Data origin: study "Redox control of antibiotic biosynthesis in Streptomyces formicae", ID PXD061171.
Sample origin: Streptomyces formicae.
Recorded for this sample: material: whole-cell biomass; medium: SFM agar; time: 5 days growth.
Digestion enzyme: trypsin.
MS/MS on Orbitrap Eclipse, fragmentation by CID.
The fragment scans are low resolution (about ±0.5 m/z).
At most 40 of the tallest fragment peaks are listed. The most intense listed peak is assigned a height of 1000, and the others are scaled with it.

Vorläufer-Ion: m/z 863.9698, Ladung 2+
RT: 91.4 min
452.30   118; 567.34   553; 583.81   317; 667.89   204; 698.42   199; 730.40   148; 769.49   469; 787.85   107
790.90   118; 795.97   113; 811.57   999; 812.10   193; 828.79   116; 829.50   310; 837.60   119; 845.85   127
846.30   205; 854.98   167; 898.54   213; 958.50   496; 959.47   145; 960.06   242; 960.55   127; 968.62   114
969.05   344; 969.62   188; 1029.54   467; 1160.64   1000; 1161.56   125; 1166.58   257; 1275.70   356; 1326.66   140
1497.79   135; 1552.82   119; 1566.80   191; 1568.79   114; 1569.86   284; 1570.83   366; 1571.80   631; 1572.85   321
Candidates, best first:
- [TMTpro]-FDYVEAPAELLR, confident, 99%
Modifications: a TMTpro tag on the N-terminus
Molecular formula: C74[13C]7H124N16[15N]2O23
Monoisotopic mass: 1725.9262 Da
Matched intensity: 46%
Bond coverage: 8 of 11
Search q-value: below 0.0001
From protein: L-fuco-beta-pyranose dehydrogenase (KY5_7394, A0A291QLH2)
Observed mass: 1725.925 Da
Order not shown by the fragments: P7-E9
Interpreted peaks:
452.30   118 <b1>; 567.34   553 <b2>; 583.81   317 <none>; 667.89   204 <none>; 698.42   199 <y6>; 730.40   148 <b3>; 769.49   469 <y7>; 787.85   107 <none>
790.90   118 <none>; 795.97   113 <none>; 811.57   999 <none>; 812.10   193 <none>; 828.79   116 <none>; 829.50   310 <b4>; 837.60   119 <none>; 845.85   127 <none>
846.30   205 <none>; 854.98   167 <parent-H2O²⁺>; 898.54   213 <y8>; 958.50   496 <b5>; 959.47   145 <b5 M+1>; 960.06   242 <none>; 960.55   127 <none>; 968.62   114 <none>
969.05   344 <none>; 969.62   188 <none>; 1029.54   467 <b6>; 1160.64   1000 <y10>; 1161.56   125 <y10 M+1>; 1166.58   257 <none>; 1275.70   356 <y11>; 1326.66   140 <b9>
1497.79   135 <none>; 1552.82   119 <b11>; 1566.80   191 <none>; 1568.79   114 <none>; 1569.86   284 <none>; 1570.83   366 <none>; 1571.80   631 <none>; 1572.85   321 <none>